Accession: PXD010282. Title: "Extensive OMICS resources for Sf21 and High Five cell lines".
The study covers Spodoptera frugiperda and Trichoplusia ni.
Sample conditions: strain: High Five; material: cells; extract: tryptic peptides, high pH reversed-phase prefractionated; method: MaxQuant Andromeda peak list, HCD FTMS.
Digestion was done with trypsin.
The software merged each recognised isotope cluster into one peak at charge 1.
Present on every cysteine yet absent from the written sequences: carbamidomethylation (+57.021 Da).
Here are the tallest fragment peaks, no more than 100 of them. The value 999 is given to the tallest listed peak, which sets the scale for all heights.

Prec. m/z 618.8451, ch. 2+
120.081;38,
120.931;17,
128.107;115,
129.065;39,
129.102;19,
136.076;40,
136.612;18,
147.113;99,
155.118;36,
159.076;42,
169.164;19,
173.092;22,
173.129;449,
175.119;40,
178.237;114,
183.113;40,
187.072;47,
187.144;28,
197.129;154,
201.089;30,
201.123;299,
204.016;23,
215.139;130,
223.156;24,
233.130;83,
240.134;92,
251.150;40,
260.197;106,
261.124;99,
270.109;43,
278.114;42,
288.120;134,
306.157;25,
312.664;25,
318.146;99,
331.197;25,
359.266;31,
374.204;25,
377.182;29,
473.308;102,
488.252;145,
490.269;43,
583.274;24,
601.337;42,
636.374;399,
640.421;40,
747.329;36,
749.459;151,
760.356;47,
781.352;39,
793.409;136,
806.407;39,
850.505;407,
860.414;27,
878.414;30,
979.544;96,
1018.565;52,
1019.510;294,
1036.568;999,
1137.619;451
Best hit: VTGETIYNVLK
Estimated confidence: very strong
Mods: none
Elemental formula: C56H93N13O18
Theoretical neutral mass: 1235.6762 Da
Mass error: -0.4 ppm
Share of listed intensity explained: 72%
Neutral mass: 1235.676 Da
Order not shown by the fragments: none
Matched peaks: {"129.10": "y1-H2O+", "136.08": "immonium Y", "147.11": "y1+", "159.08": "int(TG)", "173.13": "a2+", "183.11": "b2-H2O+", "187.07": "int(GE)", "187.14": "int(TI-CO)", "197.13": "int(TI-H2O)", "201.12": "b2+", "215.14": "int(TI)", "240.13": "b3-H2O+", "260.20": "y2+", "270.11": "int(TGE-H2O)", "278.11": "int(YN)", "288.12": "int(TGE)", "359.27": "y3+", "377.18": "int(YNV)", "473.31": "y4+", "490.27": "y8++", "636.37": "y5+", "749.46": "y6+", "850.51": "y7+", "860.41": "b8-H2O+", "878.41": "b8+", "979.54": "y8+", "1018.57": "y9-H2O+", "1036.57": "y9+", "1137.62": "y10+"}